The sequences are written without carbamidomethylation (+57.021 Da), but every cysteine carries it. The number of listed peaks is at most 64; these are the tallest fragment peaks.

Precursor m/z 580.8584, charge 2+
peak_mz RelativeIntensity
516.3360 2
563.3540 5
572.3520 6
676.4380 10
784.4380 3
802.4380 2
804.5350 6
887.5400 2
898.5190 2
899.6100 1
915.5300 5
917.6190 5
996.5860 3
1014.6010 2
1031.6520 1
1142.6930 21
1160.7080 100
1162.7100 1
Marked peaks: 516.3360 -> y9²⁺; 563.3540 -> y5; 676.4380 -> y6; 784.4380 -> b7-H2O; 802.4380 -> b7; 804.5350 -> y7; 887.5400 -> a8; 915.5300 -> b8; 917.6190 -> y8; 996.5860 -> b9-H2O; 1014.6010 -> b9; 1031.6520 -> y9; 1160.7080 -> parent
Candidate sequences:
- ENLKLGFLVK - 0.99
Calculated mass: 1159.6965 Da | Error: +5.0 ppm | Bond coverage: 8 of 9 | Measured neutral mass: 1159.702 Da | Cleavage: one end was not made by the enzyme | Order taken from the database: G6-F7

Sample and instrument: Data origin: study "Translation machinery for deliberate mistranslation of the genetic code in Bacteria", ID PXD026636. Sample origin: Escherichia coli. The sample: material: affinity-purified GFP-mCherry reporter protein; extract: trypsin and chymotrypsin digest. Enzyme: trypsin. The instrument in this experiment was timsTOF Pro.